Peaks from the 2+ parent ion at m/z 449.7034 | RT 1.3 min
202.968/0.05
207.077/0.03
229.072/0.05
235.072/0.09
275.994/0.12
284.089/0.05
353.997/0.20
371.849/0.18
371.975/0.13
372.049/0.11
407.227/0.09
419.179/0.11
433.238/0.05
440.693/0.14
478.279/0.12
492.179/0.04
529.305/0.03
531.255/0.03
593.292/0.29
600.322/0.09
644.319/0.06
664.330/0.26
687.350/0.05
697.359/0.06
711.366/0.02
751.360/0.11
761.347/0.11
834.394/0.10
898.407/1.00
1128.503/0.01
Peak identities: 407.227 y3 +M[+15.9949]LK; 478.279 y4 +A; 593.292 y5 +D; 664.330 y6 +A; 751.360 y7 +S; 235.072 b2 +M[+15.9949]S; 492.179 b5 +ADA; 207.077 a2; 440.693 precursor-H2O++
Candidate: M[+15.9949]SADAM[+15.9949]LK
Probability: 99%
Elemental formula: C35H63N9O14S2
Calculated mass: 897.3936 Da
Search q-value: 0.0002
Stretches of unproven order: M6-K8

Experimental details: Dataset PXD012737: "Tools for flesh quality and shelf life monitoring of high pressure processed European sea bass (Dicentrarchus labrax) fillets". Derived from Dicentrarchus labrax. Conditions of this sample: run type: pooled QC. Proteins were cut into peptides with trypsin. Measured on TripleTOF 5600.